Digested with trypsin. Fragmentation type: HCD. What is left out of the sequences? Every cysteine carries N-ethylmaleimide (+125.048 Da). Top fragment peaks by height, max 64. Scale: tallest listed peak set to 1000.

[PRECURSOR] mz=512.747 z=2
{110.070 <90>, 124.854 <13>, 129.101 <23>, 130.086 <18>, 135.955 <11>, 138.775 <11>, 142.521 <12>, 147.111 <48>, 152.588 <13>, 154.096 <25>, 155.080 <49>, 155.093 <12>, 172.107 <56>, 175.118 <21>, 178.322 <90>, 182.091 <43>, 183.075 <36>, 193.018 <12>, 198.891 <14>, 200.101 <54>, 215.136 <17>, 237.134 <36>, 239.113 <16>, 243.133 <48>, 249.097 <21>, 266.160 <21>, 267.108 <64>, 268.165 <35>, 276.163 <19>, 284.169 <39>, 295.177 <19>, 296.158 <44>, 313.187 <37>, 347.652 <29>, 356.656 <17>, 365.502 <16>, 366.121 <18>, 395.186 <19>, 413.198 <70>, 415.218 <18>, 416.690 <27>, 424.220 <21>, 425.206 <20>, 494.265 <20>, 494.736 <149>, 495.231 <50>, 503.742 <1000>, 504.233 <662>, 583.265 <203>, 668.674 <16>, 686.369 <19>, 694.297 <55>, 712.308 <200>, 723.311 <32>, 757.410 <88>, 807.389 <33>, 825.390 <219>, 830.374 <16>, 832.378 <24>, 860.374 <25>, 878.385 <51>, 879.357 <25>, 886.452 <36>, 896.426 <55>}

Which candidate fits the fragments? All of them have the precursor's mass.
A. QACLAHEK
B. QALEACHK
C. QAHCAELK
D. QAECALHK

QALEACHK (B). Totals of matched b and y ions: 6 for A, 11 for B, 6 for C and 7 for D.

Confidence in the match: 0.99
Ions assigned: y1 = 147.11; y2 = 284.17; y4 = 583.27; y5 = 712.31; y5++ = 356.66; y6 = 825.39; y6++ = 413.20; y7 = 896.43; b2 = 200.10; b3 = 313.19; b7 = 878.39; y1-H2O = 129.10; y1-NH3 = 130.09; y2-H2O = 266.16; y5-H2O = 694.30; y5-H2O++ = 347.65; b2-H2O = 182.09; b2-NH3 = 183.08; b3-H2O = 295.18; b3-NH3 = 296.16; b4-H2O = 424.22; b4-NH3 = 425.21; b6-H2O = 723.31; b7-H2O = 860.37; a2 = 172.11; prec-H2O++ = 503.74; prec-NH3++ = 504.23; LE-CO internal = 215.14; LE internal = 243.13; CH internal = 366.12; imm. H = 110.07